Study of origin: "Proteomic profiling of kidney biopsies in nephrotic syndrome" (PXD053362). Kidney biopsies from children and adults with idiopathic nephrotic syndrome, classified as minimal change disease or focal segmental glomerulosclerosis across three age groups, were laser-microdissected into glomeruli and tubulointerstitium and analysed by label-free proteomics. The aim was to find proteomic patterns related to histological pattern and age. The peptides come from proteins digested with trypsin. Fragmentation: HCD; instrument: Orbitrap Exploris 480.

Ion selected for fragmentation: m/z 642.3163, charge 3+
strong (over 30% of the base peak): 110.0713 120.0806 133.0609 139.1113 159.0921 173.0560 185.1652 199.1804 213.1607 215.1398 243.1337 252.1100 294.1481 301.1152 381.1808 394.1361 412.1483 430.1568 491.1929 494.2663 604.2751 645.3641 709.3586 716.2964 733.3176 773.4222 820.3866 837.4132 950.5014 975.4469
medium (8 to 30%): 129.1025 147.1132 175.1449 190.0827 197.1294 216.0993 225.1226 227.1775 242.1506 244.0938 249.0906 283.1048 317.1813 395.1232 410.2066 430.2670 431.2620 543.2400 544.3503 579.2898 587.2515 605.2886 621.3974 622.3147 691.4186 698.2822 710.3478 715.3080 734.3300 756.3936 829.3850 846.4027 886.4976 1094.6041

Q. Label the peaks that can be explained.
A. 147.1132 y1+ +K; 294.1481 y2+ +M[Oxidation]; 381.1808 y3+ +S; 494.2663 y4+ +L; 709.3586 y6+ +SQ; 837.4132 y7+ +Q; 950.5014 y8+ +L; 249.0906 b2+ +TM[Oxidation]; 491.1929 b4+ +QN; 604.2751 b5+ +L; 733.3176 b6+ +E; 846.4027 b7+ +I; 975.4469 b8+ +E; 129.1025 y1-H2O+; 317.1813 y3-CH4SO+; 430.2670 y4-CH4SO+; 820.3866 y7-NH3+; 410.2066 y7-H2O++; 886.4976 y8-CH4SO+; 587.2515 b5-NH3+; 715.3080 b6-H2O+; 716.2964 b6-NH3+; 829.3850 b7-NH3+

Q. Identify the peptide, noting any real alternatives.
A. TM[Oxidation]QNLEIELQSQLSM[Oxidation]K, probability 99%

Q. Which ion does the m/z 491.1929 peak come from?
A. m/z 491.1929: b4+, the first 4 residues (TMQN), charge 1+.

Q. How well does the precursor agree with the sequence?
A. Theoretical m/z = 642.3167, thus error = -0.6 ppm.

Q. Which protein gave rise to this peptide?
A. Keratin, type I cytoskeletal 14 (KRT14, P02533), residues 337 to 352.